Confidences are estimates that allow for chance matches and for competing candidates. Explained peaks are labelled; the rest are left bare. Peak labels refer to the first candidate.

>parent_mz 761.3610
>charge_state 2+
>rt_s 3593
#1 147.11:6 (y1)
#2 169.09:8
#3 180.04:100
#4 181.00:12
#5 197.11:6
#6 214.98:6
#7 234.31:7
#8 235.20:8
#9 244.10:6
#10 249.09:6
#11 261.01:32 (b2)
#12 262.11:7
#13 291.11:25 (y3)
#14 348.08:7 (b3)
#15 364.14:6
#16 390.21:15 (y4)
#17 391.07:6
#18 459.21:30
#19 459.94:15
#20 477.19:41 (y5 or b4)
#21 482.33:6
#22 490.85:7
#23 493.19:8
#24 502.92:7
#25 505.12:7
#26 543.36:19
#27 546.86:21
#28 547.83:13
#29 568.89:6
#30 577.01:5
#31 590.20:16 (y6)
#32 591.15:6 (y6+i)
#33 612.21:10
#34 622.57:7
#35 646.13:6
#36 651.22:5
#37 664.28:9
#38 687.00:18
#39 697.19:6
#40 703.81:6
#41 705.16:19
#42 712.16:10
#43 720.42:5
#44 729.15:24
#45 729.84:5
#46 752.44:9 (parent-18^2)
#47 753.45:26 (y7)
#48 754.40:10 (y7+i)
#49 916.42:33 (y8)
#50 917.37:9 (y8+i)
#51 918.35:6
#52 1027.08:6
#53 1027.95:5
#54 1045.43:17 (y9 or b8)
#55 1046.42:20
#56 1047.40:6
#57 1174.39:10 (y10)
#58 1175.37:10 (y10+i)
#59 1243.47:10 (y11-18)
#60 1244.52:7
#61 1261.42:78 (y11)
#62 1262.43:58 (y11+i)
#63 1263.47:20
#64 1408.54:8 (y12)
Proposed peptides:
1. IM[Oxidation]SEEYYLSVGSK: confident
Elemental formula: C67H104N14O24S
Monoisotopic mass: 1520.7069 Da
Intensity explained: 45%
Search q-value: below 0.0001
Protein's organism: Filifactor alocis
Residues whose order the peaks leave open: L8-S9, G11-S12

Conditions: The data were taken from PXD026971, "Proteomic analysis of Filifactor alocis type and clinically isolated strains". Taxonomy: Filifactor alocis. Experimental condition: material: cells; medium: fastidious anaerobe agar; time: 3 days; extract: tryptic digest (PreOmics iST). Proteolytic enzyme: trypsin. These are HCD spectra acquired on Orbitrap Fusion. Fragment tolerance: 0.5 m/z.